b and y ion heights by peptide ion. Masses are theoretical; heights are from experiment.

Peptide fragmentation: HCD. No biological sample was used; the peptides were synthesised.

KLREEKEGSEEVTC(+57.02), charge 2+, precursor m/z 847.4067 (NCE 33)
179.0485	622	y1
242.1863	11	b2
280.0962	986	y2
379.1646	65	y3
398.2874	79	b3
457.2587	35	b7++
485.7694	35	b8++
508.2072	17	y4
527.3300	49	b4
529.2855	72	b9++
593.8068	232	b10++
656.3726	180	b5
658.3281	999	b11++
707.8622	825	b12++
758.3861	400	b13++
784.4676	185	b6
913.5101	197	b7
970.5316	90	b8
1038.4408	33	y9
1057.5636	47	b9
1186.6062	156	b10
1315.6488	301	b11
1414.7173	167	b12
1515.7649	23	b13

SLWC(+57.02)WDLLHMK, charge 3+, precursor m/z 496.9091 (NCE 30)
147.1128	194	y1
201.1234	599	b2
278.1533	418	y2
321.1938	61	y5++
387.2027	56	b3
415.2122	771	y3
471.7469	83	y7++
528.2963	404	y4
551.7623	575	y8++
641.3803	427	y5
644.8019	483	y9++
701.3439	19	y10++
733.3126	21	b5
756.4073	712	y6
942.4866	999	y7
1102.5172	512	y8

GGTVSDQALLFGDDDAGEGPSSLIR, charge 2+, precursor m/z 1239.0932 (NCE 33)
175.1190	256	y1
216.0979	254	b3
288.2030	96	y2
315.1663	134	b4
401.2871	67	y3
488.3191	89	y4
517.2253	132	b6
575.3511	18	y5
645.2839	99	b7
672.4039	196	y6
716.3210	298	b8
729.4254	747	y7
829.4050	198	b9
858.4680	81	y8
915.4894	299	y9
942.4891	101	b10
986.5266	645	y10
1089.5575	20	b11
1101.5535	306	y11
1216.5804	274	y12
1331.6074	155	y13
1388.6288	999	y14
1535.6973	937	y15
1648.7812	504	y16
1761.8654	219	y17
1832.9025	101	y18

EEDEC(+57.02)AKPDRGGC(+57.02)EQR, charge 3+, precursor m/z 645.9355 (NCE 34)
175.1190	79	y1
259.0925	61	b2
303.1775	250	y2
431.7010	207	y7++
489.2145	49	y8++
537.7409	999	y9++
601.7884	402	y10++
637.3069	501	y11++
706.2937	95	y6
717.3223	544	y12++
781.8436	221	y13++
817.3145	45	b14++
839.3571	606	y14++
903.8783	90	y15++

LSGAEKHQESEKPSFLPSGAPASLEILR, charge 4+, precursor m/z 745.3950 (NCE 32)
175.1190	215	y1
201.1234	186	b2
258.1448	61	b3
288.2030	50	y2
329.1819	43	b4
401.2871	84	y3
449.7715	818	y8++
458.2245	67	b5
490.7434	42	b9++
530.3297	160	y4
590.3004	73	b16+++
598.7808	46	b11++
605.8431	121	y12++
622.6512	31	b17+++
643.4138	124	y5
662.8282	36	b12++
694.3481	65	b20+++
723.3784	59	b7
730.4457	459	y6
801.4828	346	y7
828.4048	138	b15++
851.4370	50	b8
884.9468	339	b16++
898.5356	999	y8
980.4796	59	b9
1005.5000	145	b19++
1026.5942	93	y10
1041.0186	218	b20++
1113.6262	96	y11
1196.5542	47	b11
1210.6790	140	y12

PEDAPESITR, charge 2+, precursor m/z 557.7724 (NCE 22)
175.1190	36	y1
227.1026	711	b2
276.1666	55	y2
342.1296	338	b3
351.6927	26	y6++
389.2507	16	y3
413.1667	756	b4
476.2827	85	y4
509.2460	11	y9++
510.2195	37	b5
605.3253	38	y5
639.2620	32	b6
702.3781	999	y6
773.4152	193	y7
888.4421	710	y8
1017.4847	199	y9

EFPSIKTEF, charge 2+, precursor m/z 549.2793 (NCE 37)
166.0863	663	y1
277.1183	367	b2
295.1288	27	y2
396.1765	85	y3
402.2185	97	b7++
411.2238	999	y7++
524.2715	850	y4
637.3555	353	y5
702.3821	16	b6
724.3876	704	y6
803.4298	73	b7
821.4404	441	y7

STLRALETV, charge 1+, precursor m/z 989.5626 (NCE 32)
189.0870	80	b2
302.1711	51	b3
458.2722	683	b4
529.3093	159	b5
642.3933	166	b6
688.3988	83	y6
771.4359	999	b7
801.4828	128	y7
872.4836	253	b8